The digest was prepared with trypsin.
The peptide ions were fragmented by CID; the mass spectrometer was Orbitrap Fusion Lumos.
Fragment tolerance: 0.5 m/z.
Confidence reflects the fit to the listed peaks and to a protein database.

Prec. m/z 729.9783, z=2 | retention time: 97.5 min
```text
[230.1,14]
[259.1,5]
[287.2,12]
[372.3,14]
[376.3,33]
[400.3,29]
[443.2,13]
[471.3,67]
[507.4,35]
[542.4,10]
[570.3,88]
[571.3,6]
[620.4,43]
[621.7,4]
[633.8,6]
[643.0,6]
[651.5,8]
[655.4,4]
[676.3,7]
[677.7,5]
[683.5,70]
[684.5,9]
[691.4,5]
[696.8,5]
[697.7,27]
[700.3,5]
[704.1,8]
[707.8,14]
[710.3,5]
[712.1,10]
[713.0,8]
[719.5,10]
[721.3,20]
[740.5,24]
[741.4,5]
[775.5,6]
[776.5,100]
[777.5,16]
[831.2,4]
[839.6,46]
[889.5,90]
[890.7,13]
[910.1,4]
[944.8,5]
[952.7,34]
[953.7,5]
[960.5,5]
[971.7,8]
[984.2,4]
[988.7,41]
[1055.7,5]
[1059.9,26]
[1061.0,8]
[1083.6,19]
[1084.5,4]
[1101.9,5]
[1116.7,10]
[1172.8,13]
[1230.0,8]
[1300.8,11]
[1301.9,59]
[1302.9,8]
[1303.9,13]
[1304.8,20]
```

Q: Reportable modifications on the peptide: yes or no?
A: Yes, it has a TMT 6/10/11-plex tag on the N-terminus and a TMT 6/10/11-plex tag on K10.

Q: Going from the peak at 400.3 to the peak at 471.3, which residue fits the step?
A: Observed 71.0, residue mass 71.0, matched to alanine (A).

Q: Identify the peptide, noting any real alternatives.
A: [TMT6plex]-GLAVIGVLMK[TMT6plex] (very high, 99%)

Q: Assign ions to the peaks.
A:
| m/z | ion |
|---|---|
| 259.1 | a1 |
| 287.2 | b1 |
| 372.3 | a2 |
| 376.3 | y1 |
| 400.3 | b2 |
| 471.3 | b3 |
| 507.4 | y2 |
| 542.4 | a4 |
| 570.3 | b4 |
| 571.3 | b4 isotope |
| 620.4 | y3 |
| 655.4 | a5 |
| 683.5 | b5 |
| 684.5 | b5 isotope |
| 719.5 | y4 |
| 721.3 | precursor-H2O^2 |
| 740.5 | b6 |
| 741.4 | b6 isotope |
| 776.5 | y5 |
| 777.5 | y5 isotope |
| 839.6 | b7 |
| 889.5 | y6 |
| 890.7 | y6 isotope |
| 952.7 | b8 |
| 953.7 | b8 isotope |
| 971.7 | y7-NH3 |
| 988.7 | y7 |
| 1055.7 | a9 |
| 1083.6 | b9 |
| 1084.5 | b9 isotope |
| 1172.8 | y9 |

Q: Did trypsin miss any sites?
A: Missed sites: 0.

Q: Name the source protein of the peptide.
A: Carbonic anhydrase 1 (CA1, P00915), residues 141 to 150.